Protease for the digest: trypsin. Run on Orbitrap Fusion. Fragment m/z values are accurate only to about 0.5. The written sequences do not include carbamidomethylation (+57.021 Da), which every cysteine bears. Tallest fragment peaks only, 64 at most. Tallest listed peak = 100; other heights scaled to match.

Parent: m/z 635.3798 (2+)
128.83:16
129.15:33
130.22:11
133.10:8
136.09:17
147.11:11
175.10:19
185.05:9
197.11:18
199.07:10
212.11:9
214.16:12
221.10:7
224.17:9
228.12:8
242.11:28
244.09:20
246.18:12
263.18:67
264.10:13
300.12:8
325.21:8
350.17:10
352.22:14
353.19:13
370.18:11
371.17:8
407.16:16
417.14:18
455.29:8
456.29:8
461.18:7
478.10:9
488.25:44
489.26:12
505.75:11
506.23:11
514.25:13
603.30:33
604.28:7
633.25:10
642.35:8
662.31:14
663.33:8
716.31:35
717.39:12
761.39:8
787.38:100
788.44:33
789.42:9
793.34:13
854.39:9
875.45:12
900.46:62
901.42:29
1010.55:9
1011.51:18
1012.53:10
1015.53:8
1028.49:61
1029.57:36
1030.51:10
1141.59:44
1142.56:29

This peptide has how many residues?
It has 11 residues.

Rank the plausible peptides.
KLQIALDALER (0.99)

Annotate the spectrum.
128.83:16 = unknown
129.15:33 = unknown
130.22:11 = unknown
133.10:8 = unknown
136.09:17 = unknown
147.11:11 = unknown
175.10:19 = y1+
185.05:9 = unknown
197.11:18 = unknown
199.07:10 = unknown
212.11:9 = unknown
214.16:12 = a2+
221.10:7 = unknown
224.17:9 = b2-H2O+
228.12:8 = unknown
242.11:28 = b2+
244.09:20 = unknown
246.18:12 = unknown
263.18:67 = unknown
264.10:13 = unknown
300.12:8 = unknown
325.21:8 = unknown
350.17:10 = unknown
352.22:14 = b3-H2O+
353.19:13 = unknown
370.18:11 = b3+
371.17:8 = unknown
407.16:16 = unknown
417.14:18 = y3+
455.29:8 = a4+
456.29:8 = unknown
461.18:7 = unknown
478.10:9 = unknown
488.25:44 = y4+
489.26:12 = y4+ iso1
505.75:11 = unknown
506.23:11 = unknown
514.25:13 = unknown
603.30:33 = y5+
604.28:7 = y5+ iso1
633.25:10 = unknown
642.35:8 = unknown
662.31:14 = unknown
663.33:8 = unknown
716.31:35 = y6+
717.39:12 = y6+ iso1
761.39:8 = unknown
787.38:100 = y7+
788.44:33 = y7+ iso1
789.42:9 = unknown
793.34:13 = unknown
854.39:9 = unknown
875.45:12 = unknown
900.46:62 = y8+
901.42:29 = y8+ iso1
1010.55:9 = y9-H2O+
1011.51:18 = y9-NH3+
1012.53:10 = y9-NH3+ iso1
1015.53:8 = unknown
1028.49:61 = y9+
1029.57:36 = y9+ iso1
1030.51:10 = unknown
1141.59:44 = y10+
1142.56:29 = y10+ iso1

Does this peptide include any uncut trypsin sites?
1, located after K1.